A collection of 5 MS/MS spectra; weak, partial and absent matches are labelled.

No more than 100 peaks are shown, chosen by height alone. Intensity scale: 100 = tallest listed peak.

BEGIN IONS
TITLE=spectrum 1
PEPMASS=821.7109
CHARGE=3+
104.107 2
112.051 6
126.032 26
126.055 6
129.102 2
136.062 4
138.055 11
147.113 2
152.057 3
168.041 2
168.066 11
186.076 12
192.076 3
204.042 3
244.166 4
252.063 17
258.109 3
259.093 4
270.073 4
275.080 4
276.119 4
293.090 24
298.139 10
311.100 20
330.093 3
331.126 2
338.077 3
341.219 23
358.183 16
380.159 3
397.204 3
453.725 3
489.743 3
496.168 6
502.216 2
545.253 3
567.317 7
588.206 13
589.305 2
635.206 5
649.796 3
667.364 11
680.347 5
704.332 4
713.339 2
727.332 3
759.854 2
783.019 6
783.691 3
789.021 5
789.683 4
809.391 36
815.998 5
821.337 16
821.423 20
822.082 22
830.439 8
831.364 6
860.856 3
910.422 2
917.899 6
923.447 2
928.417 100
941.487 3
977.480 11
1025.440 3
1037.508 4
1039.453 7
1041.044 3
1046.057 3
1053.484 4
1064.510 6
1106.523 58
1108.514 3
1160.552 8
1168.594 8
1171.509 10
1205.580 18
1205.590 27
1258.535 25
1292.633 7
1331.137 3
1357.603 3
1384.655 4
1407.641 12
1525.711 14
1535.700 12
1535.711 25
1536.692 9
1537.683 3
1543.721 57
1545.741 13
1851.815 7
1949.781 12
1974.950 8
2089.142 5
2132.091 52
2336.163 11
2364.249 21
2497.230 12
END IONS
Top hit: SNRPPQEPAEVSDQPPS(ph)PEPPK
Chance of being right: 0.99
Also possible: none
Error: -0.3 ppm; Bonds covered: 15 of 21; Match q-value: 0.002; Measured neutral mass: 2462.111 Da; Residues whose order the peaks leave open: S1-R3, P4-Q6, P16-S17, P18-E19
Matched peaks: 928.417 = y8+, 1106.523 = b10+, 809.391 = b7+, 1205.590 = b11+, 1535.711 = b14+, 1258.535 = y11+, 341.219 = y3+, 358.183 = b3+, 588.206 = PPS(ph)PE internal, 1407.641 = b13+, 977.480 = b9+, 298.139 = EPA internal, 1171.509 = y10+, 1160.552 = y11-H3PO4+, 830.439 = y8-H3PO4+, 1292.633 = b12+, 1039.453 = y9-NH3+, 567.317 = y5+, 831.364 = y7+, 680.347 = b6+, 244.166 = y2+, 704.332 = b13++, 1053.484 = y19++, 258.109 = QE internal, 453.725 = b8++, 545.253 = b10-NH3++, 1357.603 = y12+, 759.854 = b14-NH3++, 147.113 = y1+, 129.102 = y1-H2O+, 331.126 = SDQ internal

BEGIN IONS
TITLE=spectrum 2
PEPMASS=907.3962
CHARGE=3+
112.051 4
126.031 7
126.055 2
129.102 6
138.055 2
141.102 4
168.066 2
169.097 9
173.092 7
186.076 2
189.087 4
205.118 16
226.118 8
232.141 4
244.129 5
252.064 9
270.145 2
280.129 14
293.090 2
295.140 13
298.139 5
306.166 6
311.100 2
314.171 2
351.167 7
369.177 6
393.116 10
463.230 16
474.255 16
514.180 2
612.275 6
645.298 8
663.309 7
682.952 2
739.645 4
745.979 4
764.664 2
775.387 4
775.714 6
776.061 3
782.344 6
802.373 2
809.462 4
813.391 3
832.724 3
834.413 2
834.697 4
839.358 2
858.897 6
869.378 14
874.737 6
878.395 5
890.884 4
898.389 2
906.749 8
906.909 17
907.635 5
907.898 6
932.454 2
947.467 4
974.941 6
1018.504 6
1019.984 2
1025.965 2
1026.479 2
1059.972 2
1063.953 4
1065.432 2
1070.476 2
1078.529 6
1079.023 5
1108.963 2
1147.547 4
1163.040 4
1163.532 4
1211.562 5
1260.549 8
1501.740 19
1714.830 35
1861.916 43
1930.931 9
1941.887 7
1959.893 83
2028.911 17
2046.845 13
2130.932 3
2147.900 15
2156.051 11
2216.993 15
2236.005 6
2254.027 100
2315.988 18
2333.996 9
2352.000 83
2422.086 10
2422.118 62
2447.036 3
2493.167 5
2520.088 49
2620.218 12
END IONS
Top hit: EAPAPQS(ph)PPPS(ph)PEKEASKEEPATSV
Chance of being right: 0.99
Also possible: none
Error: +0.0 ppm; Bonds covered: 12 of 24; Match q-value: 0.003; Measured neutral mass: 2719.167 Da; Residues whose order the peaks leave open: E1-A2, P5-Q6, P8-S11, P12-K14, S17-E20, P21-A22, S24-V25
Matched peaks: 2254.027 = y21-H3PO4+, 2352.000 = y21+, 1959.893 = y18+, 2422.118 = y23-H3PO4+, 2520.088 = y23+, 1861.916 = y18-H3PO4+, 1501.740 = y14+, 2028.911 = y19-H3PO4+, 474.255 = y5+, 205.118 = y2+, 280.129 = b3-H2O+, 393.116 = PQS(ph) internal, 169.097 = AP internal, 2333.996 = y21-H2O+, 226.118 = PQ internal, 1260.549 = y23++, 173.092 = a2+, 1941.887 = y18-H2O+, 351.167 = b4-H2O+, 663.309 = b7-H3PO4+, 874.737 = precursor-H3PO4+++, 369.177 = b4+, 306.166 = y3+, 1018.504 = y10+, 2493.167 = y24-H3PO4+, 1211.562 = y23-H3PO4++, 298.139 = b3+, 1163.532 = y22-H3PO4++ iso1, 947.467 = y9+, 1147.547 = y11+, 1063.953 = y19++, 1163.040 = y22-H3PO4++, 141.102 = AP-CO internal, 189.087 = TS internal, 270.145 = a3+, 834.413 = y16-H3PO4++

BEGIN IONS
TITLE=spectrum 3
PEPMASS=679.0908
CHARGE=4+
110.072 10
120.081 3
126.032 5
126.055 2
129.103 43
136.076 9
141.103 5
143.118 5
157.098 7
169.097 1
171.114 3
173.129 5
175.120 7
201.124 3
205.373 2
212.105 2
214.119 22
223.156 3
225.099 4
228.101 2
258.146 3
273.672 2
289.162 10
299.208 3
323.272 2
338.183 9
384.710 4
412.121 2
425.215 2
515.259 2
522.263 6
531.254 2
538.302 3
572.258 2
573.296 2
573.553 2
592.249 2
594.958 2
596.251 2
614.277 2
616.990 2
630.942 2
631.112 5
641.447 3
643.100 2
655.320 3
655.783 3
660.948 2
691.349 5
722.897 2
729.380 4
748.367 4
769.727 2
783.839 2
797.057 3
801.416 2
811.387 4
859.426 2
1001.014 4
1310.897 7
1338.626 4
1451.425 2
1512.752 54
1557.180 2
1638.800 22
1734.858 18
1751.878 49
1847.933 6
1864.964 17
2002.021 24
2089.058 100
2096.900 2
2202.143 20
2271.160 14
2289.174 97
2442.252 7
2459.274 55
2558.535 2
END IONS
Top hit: GVGLSISHILGS(ph)PSRETSSPRPENR
Chance of being right: 0.85
Also possible: none
Error: -0.1 ppm; Bonds covered: 8 of 24; Measured neutral mass: 2712.334 Da; Residues whose order the peaks leave open: G1-V2, L4-S12, P13-E16, T17-S19, P20-R21, P22-E23
Matched peaks: 2089.058 = y19-H3PO4+, 2289.174 = y21-H3PO4+, 2459.274 = y23-H3PO4+, 1512.752 = y13+, 1751.878 = y16-H3PO4+, 129.103 = a2+, 2002.021 = y18-H3PO4+, 1638.800 = y15-H3PO4+, 214.119 = b3+, 2202.143 = y20-H3PO4+, 1864.964 = y17-H3PO4+, 289.162 = y2+, 110.072 = immonium H, 338.183 = ISH internal, 175.120 = y1+, 157.098 = b2+, 522.263 = y9++, 143.118 = GL-CO internal, 173.129 = LS-CO internal, 225.099 = SH internal, 384.710 = y6++, 748.367 = y13-NH3++, 201.124 = LS internal, 258.146 = GLS internal, 171.114 = GL internal, 515.259 = y4+, 425.215 = SISH internal

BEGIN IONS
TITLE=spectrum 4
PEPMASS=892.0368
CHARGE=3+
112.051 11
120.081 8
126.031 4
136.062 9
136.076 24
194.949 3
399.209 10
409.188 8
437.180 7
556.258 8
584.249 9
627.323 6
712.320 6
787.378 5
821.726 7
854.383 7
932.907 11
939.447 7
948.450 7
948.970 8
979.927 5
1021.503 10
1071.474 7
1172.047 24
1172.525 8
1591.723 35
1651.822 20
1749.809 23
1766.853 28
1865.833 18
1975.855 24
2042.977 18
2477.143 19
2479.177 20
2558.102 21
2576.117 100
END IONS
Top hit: YS(ph)GFFQDGTPLTGSRAS(ph)DLDHSR
Chance of being right: 0.30
Also possible: YS(ph)GFFQDGTPLTGS(ph)RASDLDHSR [0.25]; YS(ph)GFFQDGT(ph)PLTGSRASDLDHSR [0.25]; YS(ph)GFFQDGTPLT(ph)GSRASDLDHSR [0.15]
The fragments leave the site open.
Measured neutral mass: 2673.089 Da
Matched peaks (first sequence): 1591.723 = y14+, 1766.853 = y17-H3PO4+, 1975.855 = y18-NH3+, 136.076 = immonium Y, 1749.809 = y16+, 1651.822 = y16-H3PO4+, 932.907 = y17++, 1021.503 = y19-H3PO4++, 399.209 = y3+, 584.249 = b5-H3PO4+, 1172.525 = y21++, 120.081 = immonium F, 437.180 = b4-H3PO4+, 712.320 = b6-H3PO4+, 627.323 = y5+

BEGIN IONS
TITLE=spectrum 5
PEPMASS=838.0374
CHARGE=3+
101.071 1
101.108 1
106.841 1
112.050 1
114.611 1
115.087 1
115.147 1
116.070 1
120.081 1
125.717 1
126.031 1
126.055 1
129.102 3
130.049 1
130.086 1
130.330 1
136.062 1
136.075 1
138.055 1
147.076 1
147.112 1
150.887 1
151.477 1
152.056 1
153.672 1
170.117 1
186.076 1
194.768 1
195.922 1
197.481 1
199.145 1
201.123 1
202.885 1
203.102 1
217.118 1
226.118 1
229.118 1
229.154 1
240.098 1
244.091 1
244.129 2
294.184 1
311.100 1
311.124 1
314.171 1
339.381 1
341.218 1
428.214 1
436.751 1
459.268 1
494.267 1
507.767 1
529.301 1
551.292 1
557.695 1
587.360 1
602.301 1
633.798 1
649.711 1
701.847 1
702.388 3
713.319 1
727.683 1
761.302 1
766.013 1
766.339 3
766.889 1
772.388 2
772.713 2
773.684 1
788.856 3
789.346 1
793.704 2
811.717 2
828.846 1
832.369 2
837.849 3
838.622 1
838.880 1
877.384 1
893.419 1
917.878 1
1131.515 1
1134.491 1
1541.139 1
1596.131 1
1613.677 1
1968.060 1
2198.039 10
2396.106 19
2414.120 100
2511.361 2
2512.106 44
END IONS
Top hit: TDGRVEFSYSS(ph)TDDAVDKGQVR
Chance of being right: 0.15
Also possible: TDGRVEFSYS(ph)STDDAVDKGQVR [0.15]; TDGRVEFS(ph)YSSTDDAVDKGQVR [0.15]; TDGRVEFSYSST(ph)DDAVDKGQVR [0.10]
The fragments leave the site open.
Measured neutral mass: 2511.090 Da
Matched peaks (first sequence): 2512.106 = precursor+, 2198.039 = y20-H3PO4+, 702.388 = y6+, 832.369 = precursor-NH3+++, 1613.677 = b15-H3PO4+, 136.075 = immonium Y, 436.751 = y8++, 294.184 = y5++, 766.013 = y20+++, 587.360 = y5+, 602.301 = y11++, 494.267 = y9++, 459.268 = y4+, 120.081 = immonium F, 101.071 = immonium Q, 101.108 = immonium K

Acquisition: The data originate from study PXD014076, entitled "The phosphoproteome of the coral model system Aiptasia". Species: Exaiptasia diaphana. Proteolysis was carried out with trypsin. Fragment m/z values are singly charged equivalents where a charge could be assigned, and as recorded otherwise.